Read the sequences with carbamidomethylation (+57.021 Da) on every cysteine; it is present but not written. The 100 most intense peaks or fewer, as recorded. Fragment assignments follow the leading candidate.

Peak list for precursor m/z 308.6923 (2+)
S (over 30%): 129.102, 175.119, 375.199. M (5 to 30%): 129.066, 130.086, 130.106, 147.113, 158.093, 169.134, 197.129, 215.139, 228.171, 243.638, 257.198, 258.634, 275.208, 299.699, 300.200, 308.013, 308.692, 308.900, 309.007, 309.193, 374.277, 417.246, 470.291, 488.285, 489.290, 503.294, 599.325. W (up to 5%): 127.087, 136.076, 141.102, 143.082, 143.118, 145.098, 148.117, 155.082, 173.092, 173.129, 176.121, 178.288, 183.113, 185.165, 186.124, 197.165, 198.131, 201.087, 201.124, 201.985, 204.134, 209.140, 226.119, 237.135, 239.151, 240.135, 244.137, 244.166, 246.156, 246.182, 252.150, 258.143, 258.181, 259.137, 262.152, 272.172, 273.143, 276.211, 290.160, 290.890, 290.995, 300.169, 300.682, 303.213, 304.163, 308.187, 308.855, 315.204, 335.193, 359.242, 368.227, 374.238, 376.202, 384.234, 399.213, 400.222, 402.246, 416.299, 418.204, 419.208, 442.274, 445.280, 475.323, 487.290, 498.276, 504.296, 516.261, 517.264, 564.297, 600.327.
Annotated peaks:
  129.102 y1-H2O
  130.086 y1-NH3
  130.106 y1-H2O M+1
  147.113 y1
  148.117 y1 M+1
  186.124 y2-H2O
  204.134 y2
  228.171 b2
  300.169 y4-H2O
  308.692 parent++
  488.285 y6
  489.290 y6 M+1
Candidate: KVAGGGK (good, 90%)
Formula: C26H49N9O8
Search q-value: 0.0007
Source protein: Testis-specific Y-encoded-like protein 4 (Tspyl4, Q8VD63)
Position in protein: 177-183
Taxon: Mus musculus
Observed mass: 615.370 Da
Stretches of unproven order: A3-G5

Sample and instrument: Sample source (organism): Mus musculus. The sample: material: chromatoid body from testis; genotype: Smg6 germ-cell conditional knockout (Ngn3-Cre); extract: DDX4 immunoprecipitation (chromatoid body isolation). The peptides come from proteins digested with trypsin. Spectra were recorded on LTQ Orbitrap Elite using HCD fragmentation.